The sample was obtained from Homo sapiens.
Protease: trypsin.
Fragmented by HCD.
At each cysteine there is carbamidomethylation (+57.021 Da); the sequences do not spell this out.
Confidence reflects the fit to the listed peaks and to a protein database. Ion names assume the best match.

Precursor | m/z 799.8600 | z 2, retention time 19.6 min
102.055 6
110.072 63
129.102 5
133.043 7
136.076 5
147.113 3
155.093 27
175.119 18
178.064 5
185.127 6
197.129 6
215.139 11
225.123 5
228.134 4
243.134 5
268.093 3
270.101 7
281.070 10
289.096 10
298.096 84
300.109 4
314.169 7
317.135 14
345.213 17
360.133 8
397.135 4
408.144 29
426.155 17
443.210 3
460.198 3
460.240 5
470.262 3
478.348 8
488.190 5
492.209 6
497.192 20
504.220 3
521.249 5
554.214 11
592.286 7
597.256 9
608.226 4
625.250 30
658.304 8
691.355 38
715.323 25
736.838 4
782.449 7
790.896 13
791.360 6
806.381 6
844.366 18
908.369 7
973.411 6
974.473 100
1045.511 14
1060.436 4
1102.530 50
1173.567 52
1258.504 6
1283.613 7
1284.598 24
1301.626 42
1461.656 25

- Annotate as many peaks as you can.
  175.119 → y1 +R
521.249 → y4 +CSV
592.286 → y5 +A
691.355 → y6 +V
806.381 → y7 +D
974.473 → y9 +PA
1045.511 → y10 +A
1102.530 → y11 +G
1173.567 → y12 +A
1301.626 → y13 +Q
1461.656 → y14 +C
298.096 → b2 +HC
426.155 → b3 +Q
497.192 → b4 +A
554.214 → b5 +G
625.250 → b6 +A
908.369 → b9 +PAD
504.220 → b10++ +V
1283.613 → y13-H2O
1284.598 → y13-NH3
408.144 → b3-H2O
608.226 → b6-NH3
270.101 → a2
597.256 → a6
289.096 → int CQ
360.133 → int CQA
110.072 → H immonium
133.043 → C(cam) immonium

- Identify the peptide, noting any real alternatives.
  HCQAGAPADVACSVR
Confidence: 0.99

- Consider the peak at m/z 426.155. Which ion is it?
  The signal at m/z 426.155 corresponds to b3, namely the first 3 residues (HCQ), charge 1+.

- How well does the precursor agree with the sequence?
  Referenced to the computed m/z of 799.8617, the error is -2.2 ppm.